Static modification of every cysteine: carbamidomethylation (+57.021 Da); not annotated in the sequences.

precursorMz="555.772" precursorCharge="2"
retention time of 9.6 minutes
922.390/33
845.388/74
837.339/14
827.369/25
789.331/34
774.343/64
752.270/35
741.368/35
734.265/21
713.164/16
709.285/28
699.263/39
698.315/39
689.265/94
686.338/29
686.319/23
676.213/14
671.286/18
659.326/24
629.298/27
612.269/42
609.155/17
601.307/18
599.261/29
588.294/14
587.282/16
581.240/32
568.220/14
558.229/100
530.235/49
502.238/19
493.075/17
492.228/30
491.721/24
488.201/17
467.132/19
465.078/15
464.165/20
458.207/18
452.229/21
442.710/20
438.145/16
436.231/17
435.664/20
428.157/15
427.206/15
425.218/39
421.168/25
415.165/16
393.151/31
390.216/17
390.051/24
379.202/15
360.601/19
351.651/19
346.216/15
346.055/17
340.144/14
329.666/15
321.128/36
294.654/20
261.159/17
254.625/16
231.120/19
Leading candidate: KHADYAMFK
P(correct): 99%
Alternatives: n/a
PTMs: none
Molecular formula: C51H75N13O13S
Matched intensity: 17%
Bonds covered: 5 of 8
Stretches of unproven order: Y5-A6, M7-K9
Assigned peaks:
y(3) 425.218
b(4) 452.229
y(8)++ 491.721
y(5) 659.326
b(6) 686.319
y(6) 774.343
y(7)-H2O 827.369
y(7) 845.388

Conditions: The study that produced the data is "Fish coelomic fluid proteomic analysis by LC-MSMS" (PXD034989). The protein sample was treated with trypsin for digestion. Measured on timsTOF Pro.